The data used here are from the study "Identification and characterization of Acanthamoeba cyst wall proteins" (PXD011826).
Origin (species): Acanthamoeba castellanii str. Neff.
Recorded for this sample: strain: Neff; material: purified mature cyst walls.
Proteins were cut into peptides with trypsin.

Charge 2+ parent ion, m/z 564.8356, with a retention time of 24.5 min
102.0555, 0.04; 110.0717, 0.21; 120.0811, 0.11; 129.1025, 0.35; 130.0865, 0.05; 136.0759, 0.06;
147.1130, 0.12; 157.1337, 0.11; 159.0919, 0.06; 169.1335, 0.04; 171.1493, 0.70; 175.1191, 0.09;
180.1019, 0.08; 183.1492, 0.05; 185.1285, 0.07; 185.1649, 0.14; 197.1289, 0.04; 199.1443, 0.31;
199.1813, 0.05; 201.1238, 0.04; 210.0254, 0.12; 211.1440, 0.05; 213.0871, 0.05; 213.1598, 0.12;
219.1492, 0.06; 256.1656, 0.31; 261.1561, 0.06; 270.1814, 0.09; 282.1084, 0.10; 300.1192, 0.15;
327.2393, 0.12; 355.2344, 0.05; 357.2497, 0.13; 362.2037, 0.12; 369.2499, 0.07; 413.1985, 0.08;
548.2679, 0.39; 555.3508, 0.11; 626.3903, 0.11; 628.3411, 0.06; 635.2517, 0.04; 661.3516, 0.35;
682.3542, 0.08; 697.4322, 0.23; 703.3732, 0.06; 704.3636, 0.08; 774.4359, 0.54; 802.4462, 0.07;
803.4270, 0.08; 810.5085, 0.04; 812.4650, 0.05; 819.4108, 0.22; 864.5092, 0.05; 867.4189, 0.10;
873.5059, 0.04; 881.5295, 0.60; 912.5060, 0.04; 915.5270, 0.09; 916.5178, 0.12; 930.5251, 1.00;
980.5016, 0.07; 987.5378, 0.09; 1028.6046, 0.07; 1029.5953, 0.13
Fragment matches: 147.1130 = y1 +K | 261.1561 = y2 +N | 362.2037 = y3 +T | 548.2679 = y5 +GE | 661.3516 = y6 +L | 774.4359 = y7 +L | 873.5059 = y8 +V | 930.5251 = y9 +G | 1029.5953 = y10 +V | 199.1443 = b2 +VV | 256.1656 = b3 +G | 355.2344 = b4 +V | 129.1025 = y1-H2O | 130.0865 = y1-NH3 | 171.1493 = a2 | 327.2393 = a4 | 270.1814 = internal-GVL | 369.2499 = internal-VGVL | 102.0555 = imm. E
Possible sequences: {"VVGVLLGETNK": "firm"}
Modified residues: none
Calculated mass: 1127.6550 Da
Mass error: +1.4 ppm
Cleavages seen: 9 of 10
Source protein: 26S proteasome nonATPase regulatory subunit 7, putative (ACA1_136150, L8GEU6)
Position in protein: 38-48
Protein's organism: Acanthamoeba castellanii
Observed mass: 1127.657 Da
Order not fixed by the main ion series: G7-E8
Probably co-isolated: VIIVNSVVER/2 at m/z 564.34, with 175.1191 = y1 | 213.1598 = b2 | 626.3903 = b6 | 703.3732 = y6 | 802.4462 = y7 | 915.5270 = y8 | 1028.6046 = y9